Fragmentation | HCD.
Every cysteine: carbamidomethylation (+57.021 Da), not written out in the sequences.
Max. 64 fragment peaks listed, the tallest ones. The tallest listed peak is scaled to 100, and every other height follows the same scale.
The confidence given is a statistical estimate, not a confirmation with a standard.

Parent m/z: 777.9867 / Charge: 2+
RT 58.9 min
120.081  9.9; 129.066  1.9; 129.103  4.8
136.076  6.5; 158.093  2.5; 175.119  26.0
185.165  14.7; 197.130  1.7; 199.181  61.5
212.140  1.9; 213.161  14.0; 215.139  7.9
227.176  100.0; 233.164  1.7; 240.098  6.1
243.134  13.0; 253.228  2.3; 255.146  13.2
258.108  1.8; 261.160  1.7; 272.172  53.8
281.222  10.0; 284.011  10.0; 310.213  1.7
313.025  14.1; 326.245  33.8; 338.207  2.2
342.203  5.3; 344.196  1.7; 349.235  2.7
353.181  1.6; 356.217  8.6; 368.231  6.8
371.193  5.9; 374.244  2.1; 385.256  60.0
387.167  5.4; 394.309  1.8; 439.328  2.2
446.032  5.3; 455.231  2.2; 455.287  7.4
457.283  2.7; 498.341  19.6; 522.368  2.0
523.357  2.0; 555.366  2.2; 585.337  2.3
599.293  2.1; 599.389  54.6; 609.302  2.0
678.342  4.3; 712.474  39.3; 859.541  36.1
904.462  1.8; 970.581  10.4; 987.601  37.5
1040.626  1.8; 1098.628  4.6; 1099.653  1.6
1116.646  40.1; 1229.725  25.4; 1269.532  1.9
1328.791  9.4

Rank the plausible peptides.
LLVLEQFLTILPR
Probability correct: 0.99

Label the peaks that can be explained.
[(120.081, "imm F"), (158.093, "y1-NH3"), (175.119, "y1"), (185.165, "int(LV-CO)"), (197.130, "int(LT-H2O)"), (199.181, "a2"), (213.161, "int(LV)"), (215.139, "int(LT)"), (227.176, "b2"), (233.164, "int(FL-CO)"), (240.098, "int(EQ-H2O)"), (243.134, "int(LE)"), (255.146, "y2-NH3"), (258.108, "int(EQ)"), (261.160, "int(FL)"), (272.172, "y2"), (326.245, "b3"), (342.203, "int(VLE)"), (353.181, "int(LEQ-H2O)"), (368.231, "y3-NH3"), (371.193, "int(LEQ)"), (385.256, "y3"), (439.328, "b4"), (455.287, "int(LVLE)"), (498.341, "y4"), (599.389, "y5"), (712.474, "y6"), (859.541, "y7"), (970.581, "y8-NH3"), (987.601, "y8"), (1098.628, "y9-H2O"), (1116.646, "y9"), (1229.725, "y10"), (1328.791, "y11")]

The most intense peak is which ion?
Assignment for m/z 227.176: b2, i.e. the first 2 residues (LL), charge 1+.

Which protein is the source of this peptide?
Zinc finger and SCAN domain-containing protein 20 (ZSCAN20, P17040), residues 93 to 105; it is shared, with other genes numbering 1.

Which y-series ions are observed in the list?
y1, y2, y3, y4, y5, y6, y7, y8, y9, y10 and y11.